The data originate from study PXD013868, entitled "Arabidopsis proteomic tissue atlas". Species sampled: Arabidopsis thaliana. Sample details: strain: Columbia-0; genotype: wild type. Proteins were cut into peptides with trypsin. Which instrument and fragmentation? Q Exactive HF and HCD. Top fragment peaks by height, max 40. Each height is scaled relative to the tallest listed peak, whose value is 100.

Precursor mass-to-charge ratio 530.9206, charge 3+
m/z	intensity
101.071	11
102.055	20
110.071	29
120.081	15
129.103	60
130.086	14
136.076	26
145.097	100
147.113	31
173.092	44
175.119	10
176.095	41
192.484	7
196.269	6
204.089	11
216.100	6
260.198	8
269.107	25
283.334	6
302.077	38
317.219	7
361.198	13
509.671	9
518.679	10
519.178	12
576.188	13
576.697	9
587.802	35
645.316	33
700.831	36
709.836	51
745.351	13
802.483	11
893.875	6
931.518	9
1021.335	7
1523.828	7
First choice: TAEN(+0.98)GGEEKDELGLK (confidence 99%)
Elemental formula: C65H107N17O29
Calculated mass: 1589.7421 Da
Mass error: -1.3 ppm
Bond coverage: 8 of 14
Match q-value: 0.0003
Observed mass: 1589.740 Da
Marked peaks:
101.071	11	none
102.055	20	imm. E
110.071	29	none
120.081	15	none
129.103	60	y1-H2O
130.086	14	y1-NH3
136.076	26	none
145.097	100	a2
147.113	31	y1
173.092	44	b2
175.119	10	none
176.095	41	none
192.484	7	none
196.269	6	none
204.089	11	none
216.100	6	none
260.198	8	y2
269.107	25	none
283.334	6	none
302.077	38	none
317.219	7	y3
361.198	13	none
509.671	9	none
518.679	10	none
519.178	12	none
576.188	13	none
576.697	9	none
587.802	35	y11++
645.316	33	y12++
700.831	36	y13-H2O++
709.836	51	y13++
745.351	13	y14++
802.483	11	none
893.875	6	none
931.518	9	y8
1021.335	7	none
1523.828	7	none